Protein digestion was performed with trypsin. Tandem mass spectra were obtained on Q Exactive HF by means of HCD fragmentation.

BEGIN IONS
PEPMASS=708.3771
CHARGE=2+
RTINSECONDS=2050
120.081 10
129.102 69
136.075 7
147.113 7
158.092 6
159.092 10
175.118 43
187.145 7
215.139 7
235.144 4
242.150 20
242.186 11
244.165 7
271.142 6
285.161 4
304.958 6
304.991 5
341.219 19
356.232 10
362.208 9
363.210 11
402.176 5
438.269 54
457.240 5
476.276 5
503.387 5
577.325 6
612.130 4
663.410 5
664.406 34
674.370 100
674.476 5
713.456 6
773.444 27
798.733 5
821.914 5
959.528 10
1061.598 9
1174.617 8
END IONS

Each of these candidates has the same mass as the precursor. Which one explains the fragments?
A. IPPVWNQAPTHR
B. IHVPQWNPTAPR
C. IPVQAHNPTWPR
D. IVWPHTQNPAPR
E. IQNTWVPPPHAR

Best fit: E
Ion types: b and y; matched: 1 for A, 1 for B, 2 for C, 1 for D and 8 for E.

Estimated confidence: confident, 99%
Annotated peaks: 175.118 (y1); 577.325 (y5); 674.370 (y6); 773.444 (y7); 959.528 (y8); 1174.617 (y10); 242.150 (b2); 457.240 (b4); 158.092 (y1-NH3); 402.176 (internal-NTW); 159.092 (W immonium)